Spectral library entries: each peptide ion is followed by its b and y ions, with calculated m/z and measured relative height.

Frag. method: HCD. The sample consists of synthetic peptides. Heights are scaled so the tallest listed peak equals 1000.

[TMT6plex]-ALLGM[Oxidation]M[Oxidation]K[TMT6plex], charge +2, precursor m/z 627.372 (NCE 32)
(301.207 820) b1
(364.188 20) y4 2+
(376.276 270) y1
(414.291 950) b2
(420.730 20) y5 2+
(477.272 30) y6 2+
(523.311 120) y2
(527.375 1000) b3
(584.397 240) b4
(670.347 30) y3
(727.368 260) y4
(731.432 90) b5
(840.452 160) y5
(878.468 40) b6
(953.536 130) y6

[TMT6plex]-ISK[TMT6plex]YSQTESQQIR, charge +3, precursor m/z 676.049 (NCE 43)
(175.119 1000) y1
(288.203 150) y2
(343.254 430) b1
(394.276 240) b3 2+
(416.262 120) y3
(430.286 170) b2
(475.807 210) b4 2+
(519.323 190) b5 2+
(544.320 60) y4
(583.353 290) b6 2+
(631.352 300) y5
(633.877 130) b7 2+
(698.398 240) b8 2+
(741.914 130) b9 2+
(760.395 90) y6
(787.544 20) b3
(798.931 20) y11 2+
(805.943 70) b10 2+
(842.447 120) y12 2+
(861.442 100) y7
(869.972 10) b11 2+
(926.514 40) b12 2+
(989.501 50) y8
(1076.533 130) y9
(1239.596 90) y10

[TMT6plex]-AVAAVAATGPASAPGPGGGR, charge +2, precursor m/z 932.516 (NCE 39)
(175.119 110) y1
(232.140 20) y2
(289.162 40) y3
(301.207 790) b1
(346.183 20) y4
(400.276 660) b2
(443.236 90) y5
(471.313 780) b3
(500.258 40) y6
(542.350 1000) b4
(597.310 380) y7
(641.418 560) b5
(668.347 110) y8
(712.456 420) b6
(755.379 70) y9
(783.493 240) b7
(826.417 20) y10
(884.540 120) b8
(923.469 180) y11
(941.562 50) b9
(980.491 250) y12
(1081.538 180) y13
(1109.652 30) b11
(1152.576 200) y14
(1196.684 20) b12
(1223.613 350) y15
(1322.681 140) y16
(1393.718 140) y17
(1464.755 170) y18
(1563.824 80) y19

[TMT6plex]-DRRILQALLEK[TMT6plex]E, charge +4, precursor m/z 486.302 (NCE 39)
(148.060 140) y1
(295.194 50) b5 3+
(329.203 50) b3 2+
(337.880 550) b6 3+
(345.197 200) b1
(361.559 400) b7 3+
(399.254 140) b8 3+
(436.949 30) b9 3+
(442.287 110) b5 2+
(505.318 720) y2
(506.317 940) b6 2+
(541.835 1000) b7 2+
(598.377 580) b8 2+
(634.361 570) y3
(654.919 110) b9 2+
(719.441 60) b10 2+
(747.445 330) y4
(1011.626 30) b6

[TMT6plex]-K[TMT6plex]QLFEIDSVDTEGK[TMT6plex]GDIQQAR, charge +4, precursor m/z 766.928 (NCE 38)
(175.119 548) y1
(246.156 95) y2
(294.218 190) b1 2+
(358.247 428) b2 2+
(374.215 71) y3
(414.789 476) b3 2+
(488.323 357) b4 2+
(502.273 95) y4
(552.845 1000) b5 2+
(572.835 48) y8 2+
(587.428 95) b1
(601.346 357) y9 2+
(609.387 262) b6 2+
(615.357 667) y5
(665.867 95) y10 2+
(666.900 762) b7 2+
(710.416 381) b8 2+
(715.487 48) b2
(716.391 738) y11 2+
(730.384 71) y6
(759.950 95) b9 2+
(760.101 48) b14 3+
(773.905 167) y12 2+
(787.406 167) y7
(817.464 548) b10 2+
(823.439 71) y13 2+
(828.571 48) b3
(866.955 286) y14 2+
(924.468 167) y15 2+
(964.197 48) b20 3+
(981.010 95) y16 2+
(1045.532 119) y17 2+
(1104.682 71) b5
(1119.066 71) y18 2+
(1175.608 48) y19 2+
(1201.685 71) y9

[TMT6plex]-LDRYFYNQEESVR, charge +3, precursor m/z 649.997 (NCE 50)
(175.119 1000) y1
(274.187 120) y2
(307.695 240) b3 2+
(343.254 230) b1
(361.219 270) y3
(389.226 40) b4 2+
(458.281 400) b2
(462.761 80) b5 2+
(490.262 140) y4
(544.292 50) b6 2+
(601.314 100) b7 2+
(614.382 10) b3
(619.305 50) y5
(665.343 30) b8 2+
(729.864 10) b9 2+
(747.363 30) y6
(861.406 30) y7
(1024.469 20) y8
(1171.538 20) y9
(1201.620 10) b7

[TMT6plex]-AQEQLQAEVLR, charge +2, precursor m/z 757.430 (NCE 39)
(175.119 980) y1
(288.203 130) y2
(301.207 640) b1
(387.271 480) y3
(429.266 450) b2
(516.314 80) y4
(558.308 490) b3
(587.351 200) y5
(686.367 1000) b4
(715.410 190) y6
(799.451 600) b5
(828.494 230) y7
(927.510 430) b6
(956.552 400) y8
(998.547 260) b7
(1085.595 300) y9
(1127.589 600) b8
(1213.654 370) y10
(1226.658 160) b9
(1339.742 210) b10

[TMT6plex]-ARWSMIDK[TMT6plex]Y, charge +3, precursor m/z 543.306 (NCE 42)
(182.081 120) y1
(229.158 210) b2 2+
(301.207 130) b1
(322.198 40) b3 2+
(365.714 130) b4 2+
(384.229 30) y4 2+
(431.234 110) b5 2+
(457.308 130) b2
(487.776 70) b6 2+
(539.339 1000) y2
(545.289 940) b7 2+
(643.388 50) b3
(654.366 870) y3
(664.355 40) y8 2+
(730.420 90) b4
(767.450 330) y4
(861.460 180) b5
(898.491 100) y5
(974.544 80) b6
(985.523 120) y6
(1089.571 320) b7
(1171.602 60) y7

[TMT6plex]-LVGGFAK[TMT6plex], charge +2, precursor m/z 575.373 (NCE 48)
(343.254 1000) b1
(376.276 390) y1
(442.323 280) b2
(447.313 280) y2
(499.344 130) b3
(556.366 230) b4
(594.381 80) y3
(651.403 90) y4
(703.434 120) b5
(708.424 290) y5
(774.471 40) b6
(807.493 160) y6

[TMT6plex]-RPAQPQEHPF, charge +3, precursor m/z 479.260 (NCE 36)
(166.086 50) y1
(193.639 20) b1 2+
(263.139 980) y2
(277.684 30) b3 2+
(341.714 120) b4 2+
(386.271 90) b1
(390.240 70) b5 2+
(400.198 20) y3
(454.269 490) b6 2+
(518.790 1000) b7 2+
(554.361 50) b3
(587.320 260) b8 2+
(682.420 180) b4
(754.352 20) y6
(907.531 130) b6
(1036.574 460) b7

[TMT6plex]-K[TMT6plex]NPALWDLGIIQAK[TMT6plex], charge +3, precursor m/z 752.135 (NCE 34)
(288.189 25) y3 2+
(294.218 13) b1 2+
(344.731 25) y4 2+
(351.239 63) b2 2+
(376.276 190) y1
(399.766 13) b3 2+
(435.284 329) b4 2+
(447.313 304) y2
(491.826 430) b5 2+
(575.371 367) y3
(584.866 139) b6 2+
(587.428 25) b1
(642.379 1000) b7 2+
(688.456 418) y4
(698.921 291) b8 2+
(701.471 63) b2
(727.432 899) b9 2+
(783.974 342) b10 2+
(801.540 76) y5
(840.516 101) b11 2+
(858.561 228) y6
(869.561 38) b4
(904.545 38) b12 2+
(971.645 89) y7
(982.645 51) b5
(1086.672 51) y8
(1272.751 25) y9
(1283.751 25) b7
(1453.857 13) b9

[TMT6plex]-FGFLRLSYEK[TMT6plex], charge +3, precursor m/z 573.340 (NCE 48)
(253.163 330) y2 2+
(376.276 620) y1
(377.239 220) b1
(425.760 120) b5 2+
(434.260 610) b2
(482.303 20) b6 2+
(505.318 430) y2
(512.803 30) y6 2+
(525.819 30) b7 2+
(581.328 1000) b3
(607.350 20) b8 2+
(642.879 20) y8 2+
(668.382 230) y3
(671.390 60) y9 2+
(671.871 70) b9 2+
(694.413 280) b4
(755.414 350) y4
(868.498 140) y5

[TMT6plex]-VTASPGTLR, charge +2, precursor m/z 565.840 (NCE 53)
(175.119 1000) y1
(272.166 40) y5 2+
(288.203 120) y2
(329.239 450) b1
(351.201 100) y7 2+
(389.251 20) y3
(430.286 410) b2
(446.272 30) y4
(501.323 440) b3
(543.325 150) y5
(588.355 420) b4
(630.357 30) y6
(701.394 40) y7
(742.430 80) b6
(802.442 40) y8

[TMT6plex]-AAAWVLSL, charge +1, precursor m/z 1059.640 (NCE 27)
(301.207 80) b1
(372.244 150) b2
(443.282 390) b3
(617.366 10) y5
(629.361 650) b4
(728.429 1000) b5
(841.513 810) b6
(928.545 370) b7